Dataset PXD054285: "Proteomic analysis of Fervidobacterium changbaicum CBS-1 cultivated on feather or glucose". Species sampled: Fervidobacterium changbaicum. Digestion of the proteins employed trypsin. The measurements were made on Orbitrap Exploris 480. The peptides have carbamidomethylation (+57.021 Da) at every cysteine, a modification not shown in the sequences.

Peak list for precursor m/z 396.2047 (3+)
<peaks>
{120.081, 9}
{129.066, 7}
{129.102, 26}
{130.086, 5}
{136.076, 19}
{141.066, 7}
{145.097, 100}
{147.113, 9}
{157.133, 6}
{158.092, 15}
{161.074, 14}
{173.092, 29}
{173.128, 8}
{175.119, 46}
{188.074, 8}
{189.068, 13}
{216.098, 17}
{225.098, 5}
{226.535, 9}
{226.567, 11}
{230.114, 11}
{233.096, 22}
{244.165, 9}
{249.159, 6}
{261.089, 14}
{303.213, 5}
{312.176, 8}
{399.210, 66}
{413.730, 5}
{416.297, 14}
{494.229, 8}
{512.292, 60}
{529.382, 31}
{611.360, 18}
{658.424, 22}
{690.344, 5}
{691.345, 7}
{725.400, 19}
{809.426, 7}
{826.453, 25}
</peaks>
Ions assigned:
  175.119 y(1) +R
  312.176 y(2) +H
  399.210 y(3) +S
  512.292 y(4) +I
  611.360 y(5) +V
  725.400 y(6) +N
  826.453 y(7) +T
  413.730 y(7)^2
  173.092 b(2) +TA
  230.114 b(3) +G
  158.092 y(1)-17
  809.426 y(7)-17
  145.097 a(2)
  129.066 AG internal
  161.074 GM-28 internal
  189.068 GM internal
  216.098 TN internal
  225.098 SH internal
  233.096 MT internal
Candidate: TAGMTNVISHR (0.99)
Molecular formula: C48H83N17O16S; Theoretical neutral mass: 1185.5924 Da; Intensity explained: 67%; Protein's organism: Fervidobacterium changbaicum; Neutral mass: 1185.592 Da; Residues whose order the peaks leave open: T1-A2